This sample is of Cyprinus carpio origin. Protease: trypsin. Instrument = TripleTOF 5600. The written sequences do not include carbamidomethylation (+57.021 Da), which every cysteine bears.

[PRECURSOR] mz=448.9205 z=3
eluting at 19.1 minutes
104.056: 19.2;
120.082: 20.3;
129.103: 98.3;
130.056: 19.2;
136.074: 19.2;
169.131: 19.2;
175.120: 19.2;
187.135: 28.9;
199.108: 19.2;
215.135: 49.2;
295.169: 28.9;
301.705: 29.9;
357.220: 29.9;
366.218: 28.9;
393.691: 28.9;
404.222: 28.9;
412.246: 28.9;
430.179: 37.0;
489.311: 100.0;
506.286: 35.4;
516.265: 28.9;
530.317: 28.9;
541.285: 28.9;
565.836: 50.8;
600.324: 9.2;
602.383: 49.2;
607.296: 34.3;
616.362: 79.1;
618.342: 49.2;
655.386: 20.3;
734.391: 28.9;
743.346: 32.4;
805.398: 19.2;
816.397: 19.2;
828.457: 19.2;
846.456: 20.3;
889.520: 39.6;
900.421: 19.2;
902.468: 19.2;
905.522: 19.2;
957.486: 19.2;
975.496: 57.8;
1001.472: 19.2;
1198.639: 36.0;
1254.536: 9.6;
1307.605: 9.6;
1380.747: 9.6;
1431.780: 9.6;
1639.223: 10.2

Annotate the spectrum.
| m/z | ion |
|---|---|
| 175.12 | y1 |
| 489.31 | y4 |
| 602.38 | y5 |
| 301.71 | y5^2+ |
| 366.22 | y6^2+ |
| 846.46 | y7 |
| 975.50 | y8 |
| 743.35 | b6 |
| 357.22 | y6-18^2+ |
| 828.46 | y7-18 |
| 957.49 | y8-18 |
| 1198.64 | y10-18 |

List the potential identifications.
KQLEDELSKVR - 99%

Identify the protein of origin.
Plectin b (A0A8C1P1H9), residues 3105 to 3115; the same sequence is also encoded elsewhere (other genes: 55).

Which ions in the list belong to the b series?
b6.